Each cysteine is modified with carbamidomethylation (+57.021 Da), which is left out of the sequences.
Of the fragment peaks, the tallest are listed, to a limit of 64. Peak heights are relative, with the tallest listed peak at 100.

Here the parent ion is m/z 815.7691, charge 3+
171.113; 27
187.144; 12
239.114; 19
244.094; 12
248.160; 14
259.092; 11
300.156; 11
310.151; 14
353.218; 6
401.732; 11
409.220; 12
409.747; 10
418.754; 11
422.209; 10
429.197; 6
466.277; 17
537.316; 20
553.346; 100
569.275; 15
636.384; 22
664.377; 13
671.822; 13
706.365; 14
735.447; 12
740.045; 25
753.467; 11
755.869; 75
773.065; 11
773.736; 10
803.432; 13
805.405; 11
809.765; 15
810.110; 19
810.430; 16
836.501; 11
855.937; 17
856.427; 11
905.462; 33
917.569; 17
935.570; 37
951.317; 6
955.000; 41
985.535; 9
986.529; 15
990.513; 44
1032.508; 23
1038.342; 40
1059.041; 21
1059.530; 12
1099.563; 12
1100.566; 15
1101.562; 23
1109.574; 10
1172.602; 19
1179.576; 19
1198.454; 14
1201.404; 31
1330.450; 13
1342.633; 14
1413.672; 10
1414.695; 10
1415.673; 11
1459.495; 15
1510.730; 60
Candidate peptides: {"KVTHAVVTVPAYFNDAQ[Deamidated]RQATK": 0.45, "KVTHAVVTVPAYFNDAQRQ[Deamidated]ATK": 0.45, "KVTHAVVTVPAYFN[Deamidated]DAQRQATK": 0.05}
Positional isomers that this scan does not fully resolve.
Protein match: Endoplasmic reticulum chaperone BiP (Hspa5, P20029); Protein's organism: Mus musculus
Fragment ions under the best match: y2 +TK (248.160), y7 (803.432), y9 +ND (1032.508), y10 +F (1179.576), y11 +Y (1342.633), y11++ (671.822), y12 +A (1413.672), y13 +P (1510.730), y13++ (755.869), y14++ +V (805.405), y15++ +T (855.937), y16++ +V (905.462), y17++ +V (955.000), y18++ +A (990.513), y19++ +H (1059.041), y19+++ (706.365), y20++ +T (1109.574), y20+++ (740.045), y21+++ +V (773.065), b4 (466.277), b5 +A (537.316), b6 +V (636.384), b7 +V (735.447), b8 +T (836.501), b8++ (418.754), b9 +V (935.570), b20++ (1099.563), y20-H2O++ (1100.566), b8-H2O++ (409.747), b9-H2O (917.569), prec-H2O+++ (809.765), AV internal (171.113), TH internal (239.114), THA internal (310.151), VTHA internal (409.220)

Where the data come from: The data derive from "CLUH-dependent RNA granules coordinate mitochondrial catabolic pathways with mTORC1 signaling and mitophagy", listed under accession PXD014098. Source organism: Mus musculus. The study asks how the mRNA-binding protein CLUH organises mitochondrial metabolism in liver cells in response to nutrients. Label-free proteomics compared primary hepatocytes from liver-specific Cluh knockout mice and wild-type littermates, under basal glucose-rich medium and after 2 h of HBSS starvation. Sample conditions: material: primary hepatocytes; genotype: liver-specific Cluh knockout. Proteolysis: trypsin. The mass spectrometer used was Q Exactive, with HCD as the fragmentation method.